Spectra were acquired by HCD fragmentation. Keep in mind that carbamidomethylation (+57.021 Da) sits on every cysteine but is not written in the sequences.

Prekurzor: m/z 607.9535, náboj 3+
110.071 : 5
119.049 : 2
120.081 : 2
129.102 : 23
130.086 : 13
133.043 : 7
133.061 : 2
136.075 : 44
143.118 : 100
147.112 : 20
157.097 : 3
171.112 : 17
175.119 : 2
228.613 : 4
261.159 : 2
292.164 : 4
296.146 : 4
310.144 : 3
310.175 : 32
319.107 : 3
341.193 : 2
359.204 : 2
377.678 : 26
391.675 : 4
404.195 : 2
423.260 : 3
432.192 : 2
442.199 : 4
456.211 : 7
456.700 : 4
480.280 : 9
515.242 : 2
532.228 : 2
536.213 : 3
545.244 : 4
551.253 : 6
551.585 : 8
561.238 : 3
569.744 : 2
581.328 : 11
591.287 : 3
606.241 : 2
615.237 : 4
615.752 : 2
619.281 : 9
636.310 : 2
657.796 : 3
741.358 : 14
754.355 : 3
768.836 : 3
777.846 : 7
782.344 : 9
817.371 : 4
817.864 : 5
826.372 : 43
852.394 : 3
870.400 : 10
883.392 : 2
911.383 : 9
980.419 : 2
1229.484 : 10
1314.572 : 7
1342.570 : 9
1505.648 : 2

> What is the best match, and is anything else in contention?
GLPSRDYYECTGIYK
Confidence: very high, 99%

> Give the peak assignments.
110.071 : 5 ?
119.049 : 2 ?
120.081 : 2 ?
129.102 : 23 y(1)-H2O
130.086 : 13 y(1)-NH3
133.043 : 7 immonium C(cam)
133.061 : 2 ?
136.075 : 44 immonium Y
143.118 : 100 a(2)
147.112 : 20 y(1)
157.097 : 3 ?
171.112 : 17 b(2)
175.119 : 2 ?
228.613 : 4 ?
261.159 : 2 ?
292.164 : 4 y(2)-H2O
296.146 : 4 ?
310.144 : 3 ?
310.175 : 32 y(2)
319.107 : 3 CTG internal
341.193 : 2 PSR internal
359.204 : 2 ?
377.678 : 26 ?
391.675 : 4 ?
404.195 : 2 ?
423.260 : 3 y(3)
432.192 : 2 CTGI internal
442.199 : 4 ?
456.211 : 7 ?
456.700 : 4 ?
480.280 : 9 y(4)
515.242 : 2 ?
532.228 : 2 ?
536.213 : 3 ?
545.244 : 4 ?
551.253 : 6 y(13)^3
551.585 : 8 y(13)^3+i
561.238 : 3 ?
569.744 : 2 ?
581.328 : 11 y(5)
591.287 : 3 ?
606.241 : 2 ?
615.237 : 4 ?
615.752 : 2 ?
619.281 : 9 PSRDY internal
636.310 : 2 ?
657.796 : 3 ?
741.358 : 14 y(6)
754.355 : 3 ?
768.836 : 3 y(12)-H2O^2
777.846 : 7 y(12)^2
782.344 : 9 PSRDYY internal
817.371 : 4 y(13)-H2O^2
817.864 : 5 y(13)-NH3^2
826.372 : 43 y(13)^2
852.394 : 3 y(7)-H2O
870.400 : 10 y(7)
883.392 : 2 ?
911.383 : 9 ?
980.419 : 2 ?
1229.484 : 10 ?
1314.572 : 7 a(11)
1342.570 : 9 b(11)
1505.648 : 2 ?